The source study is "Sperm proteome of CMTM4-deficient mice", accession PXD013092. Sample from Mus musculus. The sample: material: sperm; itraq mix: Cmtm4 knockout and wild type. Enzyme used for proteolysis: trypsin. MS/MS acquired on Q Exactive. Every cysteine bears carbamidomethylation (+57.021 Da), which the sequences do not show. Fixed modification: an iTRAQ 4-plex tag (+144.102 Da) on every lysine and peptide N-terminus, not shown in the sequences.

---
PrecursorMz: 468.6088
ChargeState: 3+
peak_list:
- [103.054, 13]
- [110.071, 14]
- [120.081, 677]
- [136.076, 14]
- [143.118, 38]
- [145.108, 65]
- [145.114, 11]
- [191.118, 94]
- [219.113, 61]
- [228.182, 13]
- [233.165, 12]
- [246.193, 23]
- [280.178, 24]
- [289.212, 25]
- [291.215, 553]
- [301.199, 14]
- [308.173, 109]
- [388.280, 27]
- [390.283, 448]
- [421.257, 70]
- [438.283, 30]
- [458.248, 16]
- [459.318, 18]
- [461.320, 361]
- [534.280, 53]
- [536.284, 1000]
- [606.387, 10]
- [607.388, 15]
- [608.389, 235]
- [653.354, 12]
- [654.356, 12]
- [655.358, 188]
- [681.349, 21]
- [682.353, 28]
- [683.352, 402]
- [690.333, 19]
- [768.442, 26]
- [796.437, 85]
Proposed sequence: YLDFIFAVK
Match confidence: high
Modified residues: only the fixed ones
Formula: C65[13C]6H106N12[15N]2O15
Mass error: -4.2 ppm
Backbone bonds with an ion: 8 of 8
Source protein: Lysosome-associated membrane glycoprotein 2 (Lamp2, P17047)
Residues: 286-294
Neutral mass: 1402.805 Da
Order not shown by the fragments: none
Fragment annotation: [(291.22, "y1"), (390.28, "y2"), (461.32, "y3"), (608.39, "y4"), (308.17, "b1"), (421.26, "b2"), (536.28, "b3"), (683.35, "b4"), (796.44, "b5"), (280.18, "a1"), (655.36, "a4"), (768.44, "a5"), (191.12, "int. FA-CO"), (219.11, "int. FA"), (120.08, "immonium F"), (136.08, "immonium Y"), (145.11, "whole tag")]